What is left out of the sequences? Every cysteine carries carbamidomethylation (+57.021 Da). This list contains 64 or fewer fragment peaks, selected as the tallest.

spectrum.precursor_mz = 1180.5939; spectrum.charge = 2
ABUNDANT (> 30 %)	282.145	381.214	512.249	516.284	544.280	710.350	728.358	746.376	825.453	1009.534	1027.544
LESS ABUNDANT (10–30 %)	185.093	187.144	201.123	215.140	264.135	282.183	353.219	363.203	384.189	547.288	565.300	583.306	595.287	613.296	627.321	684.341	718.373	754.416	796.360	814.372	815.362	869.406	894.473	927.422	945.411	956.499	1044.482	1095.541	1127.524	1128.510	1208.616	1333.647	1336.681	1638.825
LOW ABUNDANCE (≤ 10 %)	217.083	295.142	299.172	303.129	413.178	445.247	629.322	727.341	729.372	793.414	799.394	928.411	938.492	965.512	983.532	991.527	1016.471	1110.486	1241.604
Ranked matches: {"TTPPSVYPLAPGSAAQTNSMVTLG": "tentative, 60%"}
Matched peaks: 1333.647 = y14 | 583.306 = b6 | 746.376 = b7 | 956.499 = b9 | 1027.544 = b10 | 185.093 = b2-18 | 282.145 = b3-18 | 565.300 = b6-18 | 728.358 = b7-18 | 938.492 = b9-18 | 1009.534 = b10-18 | 718.373 = a7 | 282.183 = PLA internal | 303.129 = TNS internal | 381.214 = PPSV internal | 384.189 = PGSAA internal | 445.247 = YPLA internal | 512.249 = PGSAAQ internal

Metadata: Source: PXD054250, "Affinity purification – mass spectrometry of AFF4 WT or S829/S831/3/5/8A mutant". The biological material was derived from Homo sapiens. Experimental condition: strain: HEK293T; material: cells; treatment: insulin; dose: 100 nM; time: 30 min; extract: anti-FLAG immunoprecipitation. The proteins underwent trypsin digestion. Source instrument: Orbitrap Fusion Lumos. These are deconvoluted peaks, so an ion of higher charge, the precursor included, can appear at its 1+ m/z.